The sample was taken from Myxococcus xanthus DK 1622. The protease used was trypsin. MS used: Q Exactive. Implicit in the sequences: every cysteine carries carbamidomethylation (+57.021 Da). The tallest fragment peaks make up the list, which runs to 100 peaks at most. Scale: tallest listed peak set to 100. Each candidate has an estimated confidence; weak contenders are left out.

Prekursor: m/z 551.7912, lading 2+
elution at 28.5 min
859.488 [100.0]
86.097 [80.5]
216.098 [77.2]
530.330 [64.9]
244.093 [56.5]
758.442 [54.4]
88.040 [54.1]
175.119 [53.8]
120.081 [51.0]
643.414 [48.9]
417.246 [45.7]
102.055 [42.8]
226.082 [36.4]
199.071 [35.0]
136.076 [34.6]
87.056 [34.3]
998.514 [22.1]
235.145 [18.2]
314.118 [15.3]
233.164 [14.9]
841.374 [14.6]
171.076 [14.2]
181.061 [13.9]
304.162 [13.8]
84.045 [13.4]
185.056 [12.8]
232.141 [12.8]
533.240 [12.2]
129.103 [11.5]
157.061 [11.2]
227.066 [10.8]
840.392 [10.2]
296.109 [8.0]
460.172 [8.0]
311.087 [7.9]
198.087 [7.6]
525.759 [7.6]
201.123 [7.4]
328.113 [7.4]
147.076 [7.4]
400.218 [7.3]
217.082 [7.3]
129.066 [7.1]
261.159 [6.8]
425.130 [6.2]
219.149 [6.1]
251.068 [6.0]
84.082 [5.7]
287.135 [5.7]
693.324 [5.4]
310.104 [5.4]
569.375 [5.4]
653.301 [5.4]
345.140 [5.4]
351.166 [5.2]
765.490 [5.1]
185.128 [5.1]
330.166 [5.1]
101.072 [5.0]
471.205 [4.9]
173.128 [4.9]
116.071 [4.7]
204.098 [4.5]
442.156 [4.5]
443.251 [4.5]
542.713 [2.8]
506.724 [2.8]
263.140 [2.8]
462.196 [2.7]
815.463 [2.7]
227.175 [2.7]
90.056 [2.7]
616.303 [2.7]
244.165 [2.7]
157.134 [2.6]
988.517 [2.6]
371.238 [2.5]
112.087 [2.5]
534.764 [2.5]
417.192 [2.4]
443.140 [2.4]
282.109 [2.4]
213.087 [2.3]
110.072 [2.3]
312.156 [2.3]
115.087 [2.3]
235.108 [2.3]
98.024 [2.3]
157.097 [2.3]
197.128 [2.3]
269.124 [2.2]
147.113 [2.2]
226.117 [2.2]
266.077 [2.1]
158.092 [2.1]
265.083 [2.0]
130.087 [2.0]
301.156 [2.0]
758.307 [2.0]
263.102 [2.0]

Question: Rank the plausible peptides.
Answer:
  NETDIILER | almost certain, 99%

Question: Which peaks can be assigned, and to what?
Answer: 84.045 imm E-H2O | 86.097 imm L/I | 87.056 a_1 | 88.040 imm D | 102.055 imm E | 112.087 imm R-NH3 | 158.092 y_1-NH3 | 175.119 y_1 | 199.071 internal TD-H2O | 216.098 a_2 | 217.082 internal TD | 226.082 b_2-H2O | 227.066 b_2-NH3 | 227.175 internal II | 244.093 b_2 | 287.135 y_2-NH3 | 304.162 y_2 | 312.156 internal TDI-H2O | 328.113 b_3-NH3 | 330.166 internal TDI | 345.140 b_3 | 400.218 y_3-NH3 | 417.246 y_3 | 442.156 b_4-H2O | 443.140 b_4-NH3 | 443.251 internal TDII | 460.172 b_4 | 530.330 y_4 | 643.414 y_5 | 758.442 y_6 | 859.488 y_7

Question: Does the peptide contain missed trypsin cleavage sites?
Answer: No.

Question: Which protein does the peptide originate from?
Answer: Tetratricopeptide repeat protein (MXAN_2541, Q1D9B3), residues 502 to 510.

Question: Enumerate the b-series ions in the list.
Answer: b2, b3 and b4.